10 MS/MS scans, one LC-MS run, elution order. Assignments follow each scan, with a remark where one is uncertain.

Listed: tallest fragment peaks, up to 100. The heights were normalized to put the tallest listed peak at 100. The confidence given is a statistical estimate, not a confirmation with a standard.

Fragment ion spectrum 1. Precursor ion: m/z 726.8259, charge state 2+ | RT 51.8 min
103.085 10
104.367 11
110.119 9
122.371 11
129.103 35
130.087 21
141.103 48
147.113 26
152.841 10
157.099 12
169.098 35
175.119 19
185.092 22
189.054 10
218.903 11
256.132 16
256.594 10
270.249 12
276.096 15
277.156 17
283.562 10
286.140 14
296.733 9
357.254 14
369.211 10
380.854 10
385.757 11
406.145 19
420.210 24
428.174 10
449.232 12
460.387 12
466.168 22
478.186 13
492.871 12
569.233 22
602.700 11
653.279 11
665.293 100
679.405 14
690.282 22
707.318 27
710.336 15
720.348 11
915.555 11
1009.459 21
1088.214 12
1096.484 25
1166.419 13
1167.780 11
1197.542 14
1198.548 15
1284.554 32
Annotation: 147.113: y1, 420.210: y4, 720.348: y7, 1009.459: y10, 1096.484: y11, 1197.542: y12, 1284.554: y13, 169.098: b2, 256.132: b3, 129.103: y1-H2O, 130.087: y1-NH3, 141.103: a2, 286.140: int PST, 1198.548: y12 iso1
Interpretation: APSTSSSDQTASGEK (95%)
Modifications: none
Precursor mass error: -0.2 ppm
Matched intensity: 36%
Neutral mass: 1451.637 Da

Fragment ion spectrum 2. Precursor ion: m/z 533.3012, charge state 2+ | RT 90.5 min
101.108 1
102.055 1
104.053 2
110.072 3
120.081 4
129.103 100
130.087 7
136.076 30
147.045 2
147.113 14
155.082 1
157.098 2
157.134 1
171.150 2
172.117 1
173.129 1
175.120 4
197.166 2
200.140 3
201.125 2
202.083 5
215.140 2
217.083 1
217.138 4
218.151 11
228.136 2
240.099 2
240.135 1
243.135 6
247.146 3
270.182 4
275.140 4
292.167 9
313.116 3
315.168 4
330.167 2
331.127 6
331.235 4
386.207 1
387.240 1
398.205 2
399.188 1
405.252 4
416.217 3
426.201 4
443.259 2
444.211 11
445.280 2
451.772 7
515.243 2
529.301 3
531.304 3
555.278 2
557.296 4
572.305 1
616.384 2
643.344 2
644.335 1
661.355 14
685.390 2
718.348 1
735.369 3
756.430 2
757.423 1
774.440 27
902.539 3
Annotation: 147.113: y1, 218.151: y2, 331.235: y3, 572.305: b6, 735.369: b7, 129.103: y1-H2O, 130.087: y1-NH3, 200.140: y2-H2O, 201.125: y2-NH3, 555.278: b6-NH3, 718.348: b7-NH3, 416.217: b8-NH3(2+), 101.108: a1, 136.076: immonium Y
Interpretation: KGTPTSYIAK (85%); alternatively another sequence or form (15%)
Modifications: none
Precursor mass error: +1.2 ppm
Matched intensity: 50%
Neutral mass: 1064.588 Da

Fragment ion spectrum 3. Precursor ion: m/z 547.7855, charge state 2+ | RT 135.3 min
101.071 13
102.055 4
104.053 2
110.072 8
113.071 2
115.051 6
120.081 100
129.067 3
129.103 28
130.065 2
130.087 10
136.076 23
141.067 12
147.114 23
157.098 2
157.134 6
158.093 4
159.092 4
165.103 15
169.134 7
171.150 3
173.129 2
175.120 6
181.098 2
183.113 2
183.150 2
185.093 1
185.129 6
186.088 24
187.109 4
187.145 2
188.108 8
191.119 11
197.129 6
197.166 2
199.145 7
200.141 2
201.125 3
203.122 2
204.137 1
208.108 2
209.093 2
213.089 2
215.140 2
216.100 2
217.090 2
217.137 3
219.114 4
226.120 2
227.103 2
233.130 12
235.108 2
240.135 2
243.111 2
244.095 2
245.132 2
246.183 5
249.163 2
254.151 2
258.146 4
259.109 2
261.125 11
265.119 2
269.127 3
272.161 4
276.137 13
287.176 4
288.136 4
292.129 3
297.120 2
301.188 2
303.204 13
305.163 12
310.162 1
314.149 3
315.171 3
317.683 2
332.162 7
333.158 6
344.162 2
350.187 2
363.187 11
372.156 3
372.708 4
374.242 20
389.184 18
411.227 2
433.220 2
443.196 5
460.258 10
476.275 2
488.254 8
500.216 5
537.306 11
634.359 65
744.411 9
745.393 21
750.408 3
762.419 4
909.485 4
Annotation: none
Interpretation: unidentified
Neutral mass: 1093.556 Da

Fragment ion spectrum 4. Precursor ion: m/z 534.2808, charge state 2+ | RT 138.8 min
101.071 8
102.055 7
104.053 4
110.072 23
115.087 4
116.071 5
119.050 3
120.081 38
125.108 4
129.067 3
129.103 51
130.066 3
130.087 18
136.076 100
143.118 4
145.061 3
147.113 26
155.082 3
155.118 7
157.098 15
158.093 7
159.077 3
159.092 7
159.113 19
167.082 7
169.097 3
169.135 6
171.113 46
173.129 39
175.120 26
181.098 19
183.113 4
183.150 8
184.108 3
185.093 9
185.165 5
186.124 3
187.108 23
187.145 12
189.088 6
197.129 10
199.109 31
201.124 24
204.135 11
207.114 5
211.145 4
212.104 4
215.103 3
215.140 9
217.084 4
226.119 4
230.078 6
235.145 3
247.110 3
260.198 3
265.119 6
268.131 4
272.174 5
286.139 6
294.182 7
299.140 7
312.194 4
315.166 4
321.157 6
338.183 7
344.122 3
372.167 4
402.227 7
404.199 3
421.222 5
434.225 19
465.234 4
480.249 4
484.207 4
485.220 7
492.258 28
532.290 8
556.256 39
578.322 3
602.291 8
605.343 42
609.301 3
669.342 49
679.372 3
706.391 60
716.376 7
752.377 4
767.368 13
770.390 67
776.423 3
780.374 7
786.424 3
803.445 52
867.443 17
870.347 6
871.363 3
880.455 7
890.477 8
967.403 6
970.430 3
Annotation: 175.120: y1, 338.183: y2, 485.220: y3, 556.256: y4, 669.342: y5, 770.390: y6, 867.443: y7, 434.225: y7(2+), 201.124: b2, 158.093: y1-NH3, 321.157: y2-NH3, 421.222: y3-CH4SO, 492.258: y4-CH4SO, 605.343: y5-CH4SO, 706.391: y6-CH4SO, 752.377: y6-H2O, 803.445: y7-CH4SO, 402.227: y7-CH4SO(2+), 890.477: y8-CH4SO, 183.113: b2-H2O, 173.129: a2, 268.131: int SPT-H2O, 286.139: int SPT, 294.182: int PTL-H2O, 312.194: int PTL, 104.053: immonium M, 136.076: immonium Y
Interpretation: LSPTLAM(+15.99)YR (98%)
Modifications: oxidation on M7
Precursor mass error: -1.0 ppm
Matched intensity: 50%
Neutral mass: 1066.547 Da

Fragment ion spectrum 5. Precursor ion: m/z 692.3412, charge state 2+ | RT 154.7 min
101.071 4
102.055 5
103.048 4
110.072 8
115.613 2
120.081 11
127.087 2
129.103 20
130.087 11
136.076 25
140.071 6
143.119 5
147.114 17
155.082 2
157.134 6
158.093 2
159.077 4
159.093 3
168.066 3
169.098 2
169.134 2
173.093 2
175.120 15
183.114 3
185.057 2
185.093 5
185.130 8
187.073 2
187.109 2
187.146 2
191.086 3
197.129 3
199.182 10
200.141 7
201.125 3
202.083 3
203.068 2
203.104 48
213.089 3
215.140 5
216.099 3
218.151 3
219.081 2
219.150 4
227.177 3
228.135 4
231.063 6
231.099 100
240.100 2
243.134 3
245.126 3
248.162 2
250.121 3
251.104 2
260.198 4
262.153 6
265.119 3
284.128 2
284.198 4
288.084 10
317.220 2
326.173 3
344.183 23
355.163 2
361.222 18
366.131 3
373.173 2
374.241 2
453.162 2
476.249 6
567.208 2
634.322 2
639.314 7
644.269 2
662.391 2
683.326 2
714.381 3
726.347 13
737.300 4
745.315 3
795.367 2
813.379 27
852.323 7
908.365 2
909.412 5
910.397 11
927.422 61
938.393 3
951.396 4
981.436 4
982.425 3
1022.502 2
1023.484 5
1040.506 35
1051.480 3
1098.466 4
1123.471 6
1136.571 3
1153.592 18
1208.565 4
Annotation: none
Interpretation: no peptide assigned
Neutral mass: 1382.668 Da

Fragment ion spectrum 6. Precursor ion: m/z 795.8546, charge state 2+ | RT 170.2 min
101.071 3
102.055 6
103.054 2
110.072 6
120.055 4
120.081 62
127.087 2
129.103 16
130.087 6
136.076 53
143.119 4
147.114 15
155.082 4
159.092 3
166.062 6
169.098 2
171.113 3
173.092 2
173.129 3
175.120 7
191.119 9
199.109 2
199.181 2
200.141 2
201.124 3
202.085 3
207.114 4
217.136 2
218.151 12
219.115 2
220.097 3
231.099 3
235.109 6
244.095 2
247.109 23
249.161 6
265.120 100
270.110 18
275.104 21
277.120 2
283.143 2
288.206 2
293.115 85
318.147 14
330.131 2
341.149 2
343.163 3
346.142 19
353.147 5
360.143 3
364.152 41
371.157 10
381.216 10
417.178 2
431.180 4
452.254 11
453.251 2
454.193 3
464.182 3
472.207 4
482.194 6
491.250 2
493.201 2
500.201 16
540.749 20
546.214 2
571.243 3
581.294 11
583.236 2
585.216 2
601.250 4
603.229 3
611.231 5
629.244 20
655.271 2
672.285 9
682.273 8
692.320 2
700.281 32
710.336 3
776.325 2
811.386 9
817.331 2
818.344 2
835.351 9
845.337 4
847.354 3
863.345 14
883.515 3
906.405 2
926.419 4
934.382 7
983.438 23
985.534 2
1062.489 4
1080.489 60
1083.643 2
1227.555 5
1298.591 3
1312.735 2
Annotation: none
Interpretation: no reliable match
Neutral mass: 1589.695 Da

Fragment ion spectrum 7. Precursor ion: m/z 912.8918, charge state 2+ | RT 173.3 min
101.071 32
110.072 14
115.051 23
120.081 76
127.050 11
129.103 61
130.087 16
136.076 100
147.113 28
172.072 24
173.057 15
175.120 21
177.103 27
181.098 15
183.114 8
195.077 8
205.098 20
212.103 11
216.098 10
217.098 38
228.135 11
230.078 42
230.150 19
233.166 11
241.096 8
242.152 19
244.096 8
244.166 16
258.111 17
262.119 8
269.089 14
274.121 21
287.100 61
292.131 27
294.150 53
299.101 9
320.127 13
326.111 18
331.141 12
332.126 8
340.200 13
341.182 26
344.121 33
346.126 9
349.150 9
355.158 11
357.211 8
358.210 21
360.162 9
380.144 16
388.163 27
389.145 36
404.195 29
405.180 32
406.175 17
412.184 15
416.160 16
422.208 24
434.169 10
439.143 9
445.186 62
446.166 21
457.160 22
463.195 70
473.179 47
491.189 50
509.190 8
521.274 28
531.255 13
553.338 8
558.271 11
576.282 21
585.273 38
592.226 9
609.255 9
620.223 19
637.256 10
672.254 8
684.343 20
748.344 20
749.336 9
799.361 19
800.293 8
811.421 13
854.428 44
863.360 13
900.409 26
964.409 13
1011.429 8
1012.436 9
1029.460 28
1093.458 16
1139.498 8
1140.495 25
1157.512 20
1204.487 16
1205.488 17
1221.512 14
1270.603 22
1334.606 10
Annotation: none
Interpretation: not identified
Neutral mass: 1823.769 Da

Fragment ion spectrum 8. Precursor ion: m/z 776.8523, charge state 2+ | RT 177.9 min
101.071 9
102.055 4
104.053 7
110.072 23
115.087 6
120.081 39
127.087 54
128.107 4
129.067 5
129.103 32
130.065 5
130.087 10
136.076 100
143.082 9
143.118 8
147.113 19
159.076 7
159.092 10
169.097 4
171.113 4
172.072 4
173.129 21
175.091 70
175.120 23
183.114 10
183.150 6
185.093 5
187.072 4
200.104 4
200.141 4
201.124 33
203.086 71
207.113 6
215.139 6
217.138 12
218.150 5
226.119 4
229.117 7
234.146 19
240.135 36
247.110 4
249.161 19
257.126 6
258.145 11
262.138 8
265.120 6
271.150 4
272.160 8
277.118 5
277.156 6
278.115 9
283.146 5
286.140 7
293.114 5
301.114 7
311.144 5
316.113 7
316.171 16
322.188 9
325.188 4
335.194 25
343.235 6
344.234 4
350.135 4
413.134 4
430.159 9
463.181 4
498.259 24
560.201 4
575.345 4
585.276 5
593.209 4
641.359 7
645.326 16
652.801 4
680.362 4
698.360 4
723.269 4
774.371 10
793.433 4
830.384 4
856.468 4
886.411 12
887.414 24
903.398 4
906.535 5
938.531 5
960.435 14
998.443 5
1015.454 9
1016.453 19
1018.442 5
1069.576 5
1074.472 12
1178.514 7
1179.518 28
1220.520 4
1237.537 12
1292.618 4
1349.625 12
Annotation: 147.113: y1, 234.146: y2, 335.194: y3, 498.259: y4, 645.326: y5, 774.371: y6, 960.435: y8, 1074.472: y9, 1237.537: y10, 203.086: b2, 316.171: b3, 129.103: y1-H2O, 130.087: y1-NH3, 1220.520: y10-NH3, 175.091: a2, 301.114: int NGE, 316.113: int GEE, 430.159: int NGEE, 463.181: int GEEF, 102.055: immonium E, 104.053: immonium M, 120.081: immonium F, 136.076: immonium Y
Interpretation: AMIYNGEEFYTSK (99%)
Modifications: none
Precursor mass error: -1.0 ppm
Matched intensity: 44%
Neutral mass: 1551.690 Da

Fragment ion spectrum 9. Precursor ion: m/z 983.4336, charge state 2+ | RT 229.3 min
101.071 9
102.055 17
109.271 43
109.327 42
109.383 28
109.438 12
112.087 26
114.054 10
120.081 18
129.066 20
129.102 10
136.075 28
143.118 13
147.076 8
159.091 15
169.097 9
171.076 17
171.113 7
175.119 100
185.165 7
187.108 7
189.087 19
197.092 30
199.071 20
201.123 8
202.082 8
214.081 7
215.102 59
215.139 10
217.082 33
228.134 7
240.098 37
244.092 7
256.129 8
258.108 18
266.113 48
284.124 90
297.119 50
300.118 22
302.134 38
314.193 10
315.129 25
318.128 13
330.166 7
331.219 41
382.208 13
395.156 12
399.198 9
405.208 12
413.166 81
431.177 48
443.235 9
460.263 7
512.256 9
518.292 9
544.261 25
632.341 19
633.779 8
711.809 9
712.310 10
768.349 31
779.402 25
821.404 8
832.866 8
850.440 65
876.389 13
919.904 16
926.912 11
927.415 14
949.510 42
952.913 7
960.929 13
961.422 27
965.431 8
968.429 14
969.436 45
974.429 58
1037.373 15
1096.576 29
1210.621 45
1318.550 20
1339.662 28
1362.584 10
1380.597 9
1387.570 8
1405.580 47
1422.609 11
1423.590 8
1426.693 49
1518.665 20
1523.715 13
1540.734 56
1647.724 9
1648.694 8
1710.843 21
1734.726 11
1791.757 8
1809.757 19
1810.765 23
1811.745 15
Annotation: none
Interpretation: unidentified
Neutral mass: 1964.853 Da

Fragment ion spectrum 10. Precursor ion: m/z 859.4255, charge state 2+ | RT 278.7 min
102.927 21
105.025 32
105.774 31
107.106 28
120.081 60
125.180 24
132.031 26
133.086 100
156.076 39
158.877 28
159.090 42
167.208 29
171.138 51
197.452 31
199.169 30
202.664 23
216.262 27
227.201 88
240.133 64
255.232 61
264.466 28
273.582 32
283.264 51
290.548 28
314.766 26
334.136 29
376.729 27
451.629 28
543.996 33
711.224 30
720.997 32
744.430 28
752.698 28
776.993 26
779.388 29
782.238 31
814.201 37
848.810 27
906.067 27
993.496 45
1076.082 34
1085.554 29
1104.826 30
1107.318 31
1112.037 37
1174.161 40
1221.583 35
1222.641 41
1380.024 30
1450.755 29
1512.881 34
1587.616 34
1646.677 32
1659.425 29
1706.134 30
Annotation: none
Interpretation: no reliable match
Neutral mass: 1716.836 Da

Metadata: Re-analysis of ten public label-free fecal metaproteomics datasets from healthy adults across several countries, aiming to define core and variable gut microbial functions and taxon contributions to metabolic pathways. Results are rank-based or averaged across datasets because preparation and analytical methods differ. Experimental condition: organism: human gut metagenome; material: feces; clinical group: healthy. The peptides come from proteins digested with trypsin. Instrument = orbitrap; fragmentation = HCD.